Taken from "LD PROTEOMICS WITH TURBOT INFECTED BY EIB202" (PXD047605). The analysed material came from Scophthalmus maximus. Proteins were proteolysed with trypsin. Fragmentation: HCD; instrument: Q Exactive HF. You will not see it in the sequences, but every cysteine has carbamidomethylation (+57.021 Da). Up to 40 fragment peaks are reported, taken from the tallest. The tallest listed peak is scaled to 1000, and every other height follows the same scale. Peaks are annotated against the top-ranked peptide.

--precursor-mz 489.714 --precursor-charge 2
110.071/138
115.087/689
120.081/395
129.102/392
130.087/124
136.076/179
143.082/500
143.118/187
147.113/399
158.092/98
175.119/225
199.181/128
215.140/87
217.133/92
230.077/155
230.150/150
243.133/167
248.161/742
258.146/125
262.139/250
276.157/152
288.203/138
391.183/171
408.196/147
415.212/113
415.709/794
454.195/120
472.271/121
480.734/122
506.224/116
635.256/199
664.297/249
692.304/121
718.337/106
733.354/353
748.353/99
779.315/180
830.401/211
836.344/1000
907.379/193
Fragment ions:
- 147.113: y1
- 276.157: y2
- 391.183: y3
- 664.297: y5
- 836.344: y7
- 907.379: y8
- 454.195: y8²⁺
- 143.082: b2
- 129.102: y1-H2O
- 130.087: y1-NH3
- 258.146: y2-H2O
- 115.087: a2
Best candidate: AAGDCLDEK - 99%
Modifications: only the fixed ones
Calculated monoisotopic mass: 977.4124 Da
Matched intensity: 41%
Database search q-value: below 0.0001